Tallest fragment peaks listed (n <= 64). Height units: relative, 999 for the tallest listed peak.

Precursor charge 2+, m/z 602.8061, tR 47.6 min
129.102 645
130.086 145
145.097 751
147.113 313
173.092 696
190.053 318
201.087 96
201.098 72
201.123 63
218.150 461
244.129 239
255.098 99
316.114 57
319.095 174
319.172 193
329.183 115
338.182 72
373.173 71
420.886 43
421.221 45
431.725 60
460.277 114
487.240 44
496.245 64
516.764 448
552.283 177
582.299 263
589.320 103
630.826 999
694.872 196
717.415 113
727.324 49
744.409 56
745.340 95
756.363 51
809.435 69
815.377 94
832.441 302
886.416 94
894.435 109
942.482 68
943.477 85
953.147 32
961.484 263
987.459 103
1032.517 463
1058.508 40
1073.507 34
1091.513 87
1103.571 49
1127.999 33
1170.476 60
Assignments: 147.113 -> y1, 218.150 -> y2, 460.277 -> y4, 589.320 -> y5, 717.415 -> y6, 832.441 -> y7, 961.484 -> y8, 1032.517 -> y9, 516.764 -> y9^2, 552.283 -> y10^2, 173.092 -> b2, 244.129 -> b3, 373.173 -> b4, 745.340 -> b7, 987.459 -> b9, 1058.508 -> b10, 129.102 -> y1-H2O, 130.086 -> y1-NH3, 201.123 -> y2-NH3, 329.183 -> y3-H2O, 943.477 -> y8-H2O, 727.324 -> b7-H2O, 145.097 -> a2, 201.087 -> internal AE, 316.114 -> internal AED
Peptide matches: {"TAAEDKELEAK": 0.99}
PTMs: none | Formula: C50H85N13O21 | Theoretical neutral mass: 1203.5983 Da | Precursor mass error: -0.5 ppm | Explained intensity: 63% | Bonds covered: 9 of 10 | From protein: F-box DNA helicase 1 (FBH1, Q8NFZ0) | Neutral mass: 1203.598 Da | Residues the ladder does not order: L8-E9

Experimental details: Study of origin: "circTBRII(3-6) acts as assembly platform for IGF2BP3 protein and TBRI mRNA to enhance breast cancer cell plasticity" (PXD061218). Species: Homo sapiens. Recorded for this sample: strain: MDA-MB-231; material: cell lysate; extract: RNA pull-down with biotinylated antisense probe, on-bead tryptic digest. Digested with trypsin. Acquired on Orbitrap Exploris 480 with HCD.